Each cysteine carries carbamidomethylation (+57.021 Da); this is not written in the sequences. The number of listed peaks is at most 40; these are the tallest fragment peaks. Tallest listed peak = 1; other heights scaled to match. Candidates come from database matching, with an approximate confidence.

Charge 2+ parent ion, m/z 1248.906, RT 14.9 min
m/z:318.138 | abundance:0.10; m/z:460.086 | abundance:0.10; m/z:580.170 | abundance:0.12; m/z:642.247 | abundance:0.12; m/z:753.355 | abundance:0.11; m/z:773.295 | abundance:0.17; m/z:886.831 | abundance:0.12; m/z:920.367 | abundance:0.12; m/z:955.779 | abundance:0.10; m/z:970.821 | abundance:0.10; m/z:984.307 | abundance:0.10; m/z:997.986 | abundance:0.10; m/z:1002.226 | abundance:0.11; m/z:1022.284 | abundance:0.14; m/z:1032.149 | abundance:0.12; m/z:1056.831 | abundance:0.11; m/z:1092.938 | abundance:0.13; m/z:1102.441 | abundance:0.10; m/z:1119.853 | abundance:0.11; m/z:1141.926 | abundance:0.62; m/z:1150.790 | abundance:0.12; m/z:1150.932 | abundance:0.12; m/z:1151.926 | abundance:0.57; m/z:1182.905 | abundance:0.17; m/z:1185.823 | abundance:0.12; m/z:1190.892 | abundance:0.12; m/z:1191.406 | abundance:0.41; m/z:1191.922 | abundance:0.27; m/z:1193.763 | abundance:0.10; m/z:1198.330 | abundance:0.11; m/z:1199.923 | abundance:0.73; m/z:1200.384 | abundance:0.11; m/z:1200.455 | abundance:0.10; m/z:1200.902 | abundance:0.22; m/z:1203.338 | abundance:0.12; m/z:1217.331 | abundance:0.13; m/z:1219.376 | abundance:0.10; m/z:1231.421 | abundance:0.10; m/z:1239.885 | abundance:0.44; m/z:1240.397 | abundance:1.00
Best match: EEEAAGGEEES[Phospho]PDS[Phospho]S[Phospho]PHGEASR (prob. 0.35)
Measured neutral mass: 2495.797 Da
Fragment assignments:
- 753.36: y7
- 773.30: b8
- 920.37: y8
- 955.78: y16 2+
- 970.82: y18-H3PO4 2+
- 984.31: y17 2+
- 1119.85: y20 2+
- 1199.92: precursor-H3PO4 2+
- 1239.89: precursor-H2O 2+
- 1240.40: precursor-NH3 2+

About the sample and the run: Sample: Homo sapiens. Proteolysis was carried out with trypsin. The spectra were recorded on autoflex.